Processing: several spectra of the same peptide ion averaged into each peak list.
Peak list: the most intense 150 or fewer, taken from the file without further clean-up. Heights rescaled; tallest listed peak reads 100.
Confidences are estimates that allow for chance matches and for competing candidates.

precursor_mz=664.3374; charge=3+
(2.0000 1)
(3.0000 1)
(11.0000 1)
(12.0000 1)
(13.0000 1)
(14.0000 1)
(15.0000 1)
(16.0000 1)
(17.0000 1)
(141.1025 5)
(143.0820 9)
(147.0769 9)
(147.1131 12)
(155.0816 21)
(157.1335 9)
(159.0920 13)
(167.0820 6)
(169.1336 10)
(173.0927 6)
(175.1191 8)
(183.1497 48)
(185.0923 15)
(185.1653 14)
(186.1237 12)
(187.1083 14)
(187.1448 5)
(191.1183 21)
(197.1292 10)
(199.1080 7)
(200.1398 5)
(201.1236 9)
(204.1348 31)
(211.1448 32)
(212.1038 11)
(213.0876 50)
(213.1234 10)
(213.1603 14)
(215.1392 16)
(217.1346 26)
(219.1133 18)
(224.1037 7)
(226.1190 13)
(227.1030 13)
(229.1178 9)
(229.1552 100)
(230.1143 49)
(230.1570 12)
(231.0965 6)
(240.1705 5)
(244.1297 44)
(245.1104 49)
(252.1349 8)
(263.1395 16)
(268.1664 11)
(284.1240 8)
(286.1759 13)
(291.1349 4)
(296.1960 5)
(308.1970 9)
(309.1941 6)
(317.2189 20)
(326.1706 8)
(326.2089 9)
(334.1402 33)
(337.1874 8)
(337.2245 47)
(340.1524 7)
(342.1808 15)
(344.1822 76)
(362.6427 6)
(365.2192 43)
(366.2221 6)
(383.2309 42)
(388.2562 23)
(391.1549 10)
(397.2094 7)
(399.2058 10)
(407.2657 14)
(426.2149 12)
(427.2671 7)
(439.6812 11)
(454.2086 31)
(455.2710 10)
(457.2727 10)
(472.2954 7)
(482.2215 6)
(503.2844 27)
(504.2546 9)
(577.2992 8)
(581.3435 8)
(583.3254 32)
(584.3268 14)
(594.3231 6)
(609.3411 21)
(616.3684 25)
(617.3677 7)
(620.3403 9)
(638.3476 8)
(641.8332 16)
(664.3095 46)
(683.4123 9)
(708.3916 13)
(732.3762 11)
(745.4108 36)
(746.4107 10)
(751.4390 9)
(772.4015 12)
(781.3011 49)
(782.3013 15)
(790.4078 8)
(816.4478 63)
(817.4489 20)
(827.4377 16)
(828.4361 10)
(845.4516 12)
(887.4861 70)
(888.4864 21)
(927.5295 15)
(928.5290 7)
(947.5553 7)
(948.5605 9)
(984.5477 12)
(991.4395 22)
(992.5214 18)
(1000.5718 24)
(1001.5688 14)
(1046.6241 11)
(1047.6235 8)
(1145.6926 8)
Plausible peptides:
* FADVAC(mmts)AGPLLAAELDALGK | confident
PTMs: methylthio (MMTS) blocking on C6 | Chemical formula: C88H143N21O27S2 | Monoisotopic mass: 1989.9904 Da | Matched intensity: 29% | Cleavages seen: 13 of 19 | Protein match: Phosphoglycerate kinase (pgk, P0A799) | Residues: 157-176
Annotation: 147.1131: y1 | 186.1237: y2-H2O | 187.1083: y2-NH3 | 191.1183: a2 | 204.1348: y2 | 219.1133: b2 | 226.1190: AGP internal | 268.1664: GPL internal | 317.2189: y3 | 334.1402: b3 | 388.2562: y4 | 503.2844: y5 | 616.3684: y6 | 617.3677: y6 iso1 | 745.4108: y7 | 746.4107: y7 iso1 | 781.3011: b8 | 782.3013: b8 iso1 | 816.4478: y8 | 817.4489: y8 iso1 | 887.4861: y9 | 888.4864: y9 iso1 | 991.4395: b10 | 1000.5718: y10 | 1001.5688: y10 iso1

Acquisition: The sample comes from Escherichia coli. Fragmentation method: HCD.